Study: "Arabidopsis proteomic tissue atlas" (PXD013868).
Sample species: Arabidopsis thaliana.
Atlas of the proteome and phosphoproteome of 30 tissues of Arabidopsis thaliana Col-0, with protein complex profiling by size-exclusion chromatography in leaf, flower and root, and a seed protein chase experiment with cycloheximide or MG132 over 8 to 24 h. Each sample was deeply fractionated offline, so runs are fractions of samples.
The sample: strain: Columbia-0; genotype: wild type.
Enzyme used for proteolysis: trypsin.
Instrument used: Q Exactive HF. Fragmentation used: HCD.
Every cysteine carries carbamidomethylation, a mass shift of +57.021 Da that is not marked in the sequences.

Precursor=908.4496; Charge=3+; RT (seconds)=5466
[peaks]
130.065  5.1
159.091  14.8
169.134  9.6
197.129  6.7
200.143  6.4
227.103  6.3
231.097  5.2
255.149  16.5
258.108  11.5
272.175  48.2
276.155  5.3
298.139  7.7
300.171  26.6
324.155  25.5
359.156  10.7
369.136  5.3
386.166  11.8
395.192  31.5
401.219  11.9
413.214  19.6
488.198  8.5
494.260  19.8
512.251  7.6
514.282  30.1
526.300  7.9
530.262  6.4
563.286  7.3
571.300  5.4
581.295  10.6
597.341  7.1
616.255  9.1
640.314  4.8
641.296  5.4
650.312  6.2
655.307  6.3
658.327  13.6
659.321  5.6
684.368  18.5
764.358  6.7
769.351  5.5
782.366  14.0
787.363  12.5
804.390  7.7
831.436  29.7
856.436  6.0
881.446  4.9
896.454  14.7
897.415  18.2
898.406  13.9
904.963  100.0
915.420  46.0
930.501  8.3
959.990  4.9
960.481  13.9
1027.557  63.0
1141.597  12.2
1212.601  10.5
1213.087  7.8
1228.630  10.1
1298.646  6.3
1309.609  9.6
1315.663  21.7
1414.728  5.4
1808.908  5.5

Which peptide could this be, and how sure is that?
{"WLTEQEQPPEAVSSNPVFSALHEK": "99%"}

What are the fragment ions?
159.091 is imm(W), 169.134 is internal-PV-CO, 197.129 is internal-PV, 227.103 is internal-PE, 231.097 is internal-TE, 258.108 is internal-EQ, 272.175 is a2, 276.155 is y2, 298.139 is internal-PEA, 300.171 is b2, 324.155 is internal-PPE, 359.156 is internal-TEQ, 386.166 is internal-QEQ, 395.192 is internal-PPEA, 401.219 is b3, 413.214 is y3, 488.198 is internal-TEQE, 494.260 is internal-PPEAV, 512.251 is b4-H2O, 514.282 is y9 2+, 526.300 is y4, 530.262 is b4, 571.300 is y10 2+, 581.295 is internal-PPEAVS, 597.341 is y5, 640.314 is b5-H2O, 641.296 is b5-NH3, 684.368 is y6, 769.351 is b6-H2O, 787.363 is b6, 831.436 is y7, 856.436 is y16 2+, 896.454 is y17-NH3 2+, 897.415 is b7-H2O, 904.963 is y17 2+, 915.420 is b7, 930.501 is y8, 959.990 is y18-H2O 2+, 960.481 is y18-NH3 2+, 1027.557 is y9, 1141.597 is y10, 1228.630 is y11, 1298.646 is y12-NH3, 1309.609 is b11, 1315.663 is y12, 1414.728 is y13, 1808.908 is y17

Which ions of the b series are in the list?
b2, b3, b4, b6, b7 and b11.

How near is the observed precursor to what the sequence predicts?
Error in ppm: +1.1 (calculated m/z 908.4486).